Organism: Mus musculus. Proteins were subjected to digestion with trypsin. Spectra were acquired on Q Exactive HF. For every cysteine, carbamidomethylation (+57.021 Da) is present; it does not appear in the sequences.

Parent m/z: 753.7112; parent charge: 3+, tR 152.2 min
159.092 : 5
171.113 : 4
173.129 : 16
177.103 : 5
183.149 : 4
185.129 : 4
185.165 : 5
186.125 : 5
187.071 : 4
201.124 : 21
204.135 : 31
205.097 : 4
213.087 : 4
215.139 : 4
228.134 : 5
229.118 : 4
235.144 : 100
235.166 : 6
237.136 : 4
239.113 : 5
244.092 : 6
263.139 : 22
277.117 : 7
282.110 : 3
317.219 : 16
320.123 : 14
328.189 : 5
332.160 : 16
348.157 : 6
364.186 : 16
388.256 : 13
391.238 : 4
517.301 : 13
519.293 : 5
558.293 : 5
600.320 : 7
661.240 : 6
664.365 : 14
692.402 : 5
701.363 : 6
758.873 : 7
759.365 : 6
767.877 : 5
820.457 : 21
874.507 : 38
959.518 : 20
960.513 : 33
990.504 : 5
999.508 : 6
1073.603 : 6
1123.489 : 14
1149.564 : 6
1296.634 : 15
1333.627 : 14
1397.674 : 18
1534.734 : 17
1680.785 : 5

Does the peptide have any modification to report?
No modification to report.

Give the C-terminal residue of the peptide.
K (lysine).

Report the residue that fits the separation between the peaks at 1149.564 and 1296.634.
Observed 147.070, residue mass 147.068, matched to phenylalanine (F).

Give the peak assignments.
204.135 -> y2+ +GK; 317.219 -> y3+ +I; 388.256 -> y4+ +A; 517.301 -> y5+ +E; 664.365 -> y6+ +F; 874.507 -> y8+ +PL; 1149.564 -> y10+ +CD; 1296.634 -> y11+ +F; 1397.674 -> y12+ +T; 1534.734 -> y13+ +H; 767.877 -> y13++; 263.139 -> b2+ +VY; 186.125 -> y2-H2O+; 758.873 -> y13-H2O++; 759.365 -> y13-NH3++; 332.160 -> b3-H2O+; 235.144 -> a2+; 171.113 -> IG internal; 173.129 -> SI-CO internal; 185.129 -> AI internal; 201.124 -> SI internal; 213.087 -> DP internal; 237.136 -> VH internal; 239.113 -> HT internal; 277.117 -> FE internal; 348.157 -> FEA internal; 364.186 -> YSI internal; 558.293 -> PLFEA internal

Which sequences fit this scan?
* VYSIYVHTFCDPLFEAIGK, probability 0.99

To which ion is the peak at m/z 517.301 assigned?
What appears at m/z 517.301 is y5+, namely the last 5 residues (EAIGK), charge 1+.

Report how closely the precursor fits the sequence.
Taking 753.7100 as the calculated m/z, the error equals +1.6 ppm.

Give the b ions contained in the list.
b2.